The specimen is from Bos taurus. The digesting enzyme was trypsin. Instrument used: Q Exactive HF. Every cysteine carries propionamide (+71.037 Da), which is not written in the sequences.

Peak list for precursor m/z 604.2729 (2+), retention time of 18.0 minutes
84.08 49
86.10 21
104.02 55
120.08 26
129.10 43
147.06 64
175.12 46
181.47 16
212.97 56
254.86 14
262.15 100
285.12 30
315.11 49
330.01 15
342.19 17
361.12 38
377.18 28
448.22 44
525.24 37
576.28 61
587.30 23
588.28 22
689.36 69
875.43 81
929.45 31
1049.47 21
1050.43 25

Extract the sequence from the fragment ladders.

Charge 2+ and m/z 604.2729 put the neutral mass of the precursor at 1206.531 Da.

The y series goes from the C-terminus, and its starting value is water plus a proton (19.018):
y1 175.12: +156.10 = R
y2 262.15: +87.03 = S
y3 377.18: +115.03 = D
y4 448.22: +71.04 = A
y5 576.28: +128.06 = Q
y6 689.36: +113.08 = L/I
y 875.43: +186.07 = a mass that would fit W, or A + D, or E + G
y 1049.47: +174.04 = C(+71.04)
Last y ion to MH+: 158.07 = a mass that would fit A + S, or G + T

Together the steps give <158.07>C<186.07>LQADSR, with each open stretch written as its mass. Mass does not tell L from I, so L stands for either.

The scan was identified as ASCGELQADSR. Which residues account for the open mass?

The gap of 158.07 is AS, calculated 158.069.
The gap of 186.07 is GE, calculated 186.064.
Total: 1206.530 Da calculated, 1206.531 Da from the precursor.

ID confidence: 99%
Explained peaks: y1 = 175.12 | y2 = 262.15 | y3 = 377.18 | y4 = 448.22 | y5 = 576.28 | y6 = 689.36 | y8 = 875.43 | y9 = 1049.47 | y9++ = 525.24 | b3-H2O = 315.11 | int. CGE = 361.12 | immonium L/I = 86.10